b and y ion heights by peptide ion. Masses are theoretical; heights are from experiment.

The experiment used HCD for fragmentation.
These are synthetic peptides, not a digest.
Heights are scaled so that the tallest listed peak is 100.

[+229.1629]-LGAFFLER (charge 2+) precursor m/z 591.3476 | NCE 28
175.119	100	y1
304.162	3	y2
343.254	37	b1
400.276	6	b2
417.246	2	y3
471.313	10	b3
564.314	3	y4
618.381	24	b4
765.450	33	b5
782.420	3	y6
839.441	26	y7
878.534	19	b6
1007.576	37	b7

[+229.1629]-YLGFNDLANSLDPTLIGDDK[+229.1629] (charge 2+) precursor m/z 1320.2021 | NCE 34
376.276	50	y1
393.234	21	b1
491.303	34	y2
506.318	18	b2
563.339	10	b3
606.330	7	y3
663.351	42	y4
710.407	11	b4
776.435	17	y5
824.450	9	b5
889.519	10	y6
939.477	45	b6
990.567	2	y7
1052.561	16	b7
1087.620	100	y8
1123.599	16	b8
1202.647	15	y9
1237.641	14	b9
1315.731	4	y10
1324.673	7	b10
1402.763	7	y11
1437.758	7	b11
1516.806	6	y12
1552.785	44	b12
1587.843	4	y13
1700.927	4	y14
1929.997	1	y16

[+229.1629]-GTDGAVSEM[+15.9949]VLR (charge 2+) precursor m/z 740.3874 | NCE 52
175.119	100	y1
287.192	19	b1
288.203	16	y2
387.271	12	y3
388.239	11	b2
503.266	57	b3
560.288	39	b4
631.325	61	b5
730.393	15	b6
817.425	9	b7
946.468	5	b8

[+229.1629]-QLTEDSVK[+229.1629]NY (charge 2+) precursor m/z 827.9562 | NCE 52
358.229	100	b1
471.313	27	b2
572.361	10	b3
653.382	3	y3
701.403	6	b4
816.430	23	b5
903.462	4	b6

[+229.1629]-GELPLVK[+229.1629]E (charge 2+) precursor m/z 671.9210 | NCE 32
287.192	13	b1
407.765	3	y5 2+
416.234	90	b2
464.307	1	y6 2+
505.318	42	y2
529.318	100	b3
598.394	87	b7 2+
604.387	21	y3
626.371	5	b4
717.471	7	y4
739.455	21	b5
814.524	94	y5
838.524	20	b6
927.608	20	y6
1056.650	5	y7

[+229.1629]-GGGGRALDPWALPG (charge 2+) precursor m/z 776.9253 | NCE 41
173.092	29	y2
286.176	2	y3
287.192	1	b1
399.743	3	b7 2+
457.256	100	b8 2+
458.256	2	b4
505.783	4	b9 2+
598.822	11	b10 2+
614.357	2	b5
634.341	11	b11 2+
685.394	1	b6
690.883	1	b12 2+
755.372	3	y7
798.478	2	b7
913.505	18	b8

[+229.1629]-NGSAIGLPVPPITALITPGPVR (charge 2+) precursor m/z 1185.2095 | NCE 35
175.119	5	y1
344.213	10	b1
401.235	5	b2
488.267	17	b3
525.314	11	y5
559.304	40	b4
626.362	7	y6
666.406	11	y13 2+
672.388	32	b5
729.409	72	b6
739.446	2	y7
842.493	77	b7
852.530	4	y8
923.567	3	y9
939.546	9	b8
1024.615	4	y10
1038.615	37	b9
1234.752	7	y12
1331.805	73	y13
1430.873	7	y14
1527.926	100	y15
1641.010	6	y16
1698.031	27	y17
1811.115	10	y18
1882.152	3	y19

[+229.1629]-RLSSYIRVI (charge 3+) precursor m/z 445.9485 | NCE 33
132.102	24	y1
193.639	31	b1 2+
194.139	4	y3 2+
231.170	15	y2
250.181	11	b2 2+
250.681	4	y4 2+
293.697	9	b3 2+
332.213	7	y5 2+
337.213	15	b4 2+
386.271	4	b1
387.271	44	y3
418.745	96	b5 2+
419.245	27	y7 2+
475.287	55	b6 2+
475.787	24	y8 2+
500.355	100	y4
663.419	56	y5
750.451	40	y6
836.483	9	b5
837.483	25	y7
950.567	7	y8

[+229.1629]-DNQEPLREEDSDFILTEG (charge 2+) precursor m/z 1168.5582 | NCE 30
205.082	4	y2
306.130	8	y3
345.197	19	b1
419.214	4	y4
459.240	2	b2
587.299	4	b3
670.836	7	b9 2+
679.366	3	y6
716.341	22	b4
728.349	60	b10 2+
771.865	3	b11 2+
829.379	100	b12 2+
881.425	2	y8
902.913	67	b13 2+
926.478	2	b6
959.455	92	b14 2+
1015.997	82	b15 2+
1066.521	32	b16 2+
1082.579	2	b7
1131.042	39	b17 2+
1455.691	7	b10
1620.775	6	y14
1657.750	4	b12
1804.819	2	b13
1917.903	3	b14
1991.919	1	y17

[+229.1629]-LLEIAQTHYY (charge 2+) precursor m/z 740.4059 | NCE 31
182.081	2	y1
343.254	15	b1
345.145	18	y2
456.338	13	b2
482.203	36	y3
568.337	100	b8 2+
583.251	12	y4
585.381	46	b3
649.869	48	b9 2+
698.465	57	b4
711.310	3	y5
769.502	57	b5
782.347	4	y6
895.431	3	y7
897.561	67	b6
998.608	99	b7
1024.473	2	y8
1135.667	5	b8
1137.557	3	y9

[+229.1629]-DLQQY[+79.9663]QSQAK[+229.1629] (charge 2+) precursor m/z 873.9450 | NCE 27
345.197	100	b1
376.276	86	y1
447.313	58	y2
458.281	69	b2
575.371	17	y3
586.340	62	b3
662.403	31	y4
714.398	30	b4
790.462	22	y5
957.428	19	b5
1033.492	20	y6
1085.487	17	b6
1161.550	18	y7
1172.519	6	b7
1289.609	6	y8
1300.577	15	b8
1371.614	26	b9
1402.693	37	y9